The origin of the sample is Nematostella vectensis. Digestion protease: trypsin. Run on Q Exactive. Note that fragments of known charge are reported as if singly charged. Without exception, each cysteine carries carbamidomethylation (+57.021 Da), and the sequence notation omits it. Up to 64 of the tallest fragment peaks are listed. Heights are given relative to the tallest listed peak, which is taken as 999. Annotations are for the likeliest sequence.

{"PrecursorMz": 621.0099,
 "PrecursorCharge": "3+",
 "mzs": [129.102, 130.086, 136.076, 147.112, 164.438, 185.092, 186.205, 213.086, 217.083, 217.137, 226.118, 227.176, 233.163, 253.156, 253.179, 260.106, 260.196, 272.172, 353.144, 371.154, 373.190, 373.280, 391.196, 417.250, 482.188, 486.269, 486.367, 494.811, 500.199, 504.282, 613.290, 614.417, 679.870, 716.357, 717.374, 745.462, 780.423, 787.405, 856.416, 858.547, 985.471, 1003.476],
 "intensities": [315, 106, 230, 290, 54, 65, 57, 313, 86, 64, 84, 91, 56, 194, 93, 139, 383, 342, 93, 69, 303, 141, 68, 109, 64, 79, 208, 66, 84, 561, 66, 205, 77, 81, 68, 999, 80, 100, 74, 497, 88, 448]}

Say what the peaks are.
147.112 [y1 +K], 260.196 [y2 +L], 373.280 [y3 +L], 486.367 [y4 +L], 614.417 [y5 +Q], 745.462 [y6 +M], 858.547 [y7 +I], 391.196 [b3 +DKF], 504.282 [b4 +L], 716.357 [b6 +PD], 787.405 [b7 +A], 1003.476 [b9 +SE], 129.102 [y1-H2O], 130.086 [y1-NH3], 226.118 [b2-H2O], 373.190 [b3-H2O], 486.269 [b4-H2O], 856.416 [b8-H2O], 985.471 [b9-H2O], 185.092 [PD-CO internal], 213.086 [PD internal], 217.083 [SE internal], 227.176 [LL internal], 260.106 [MQ internal], 371.154 [PDAS internal], 500.199 [PDASE internal]

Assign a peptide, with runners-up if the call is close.
DKFLPDASEIMQLLLK - 0.99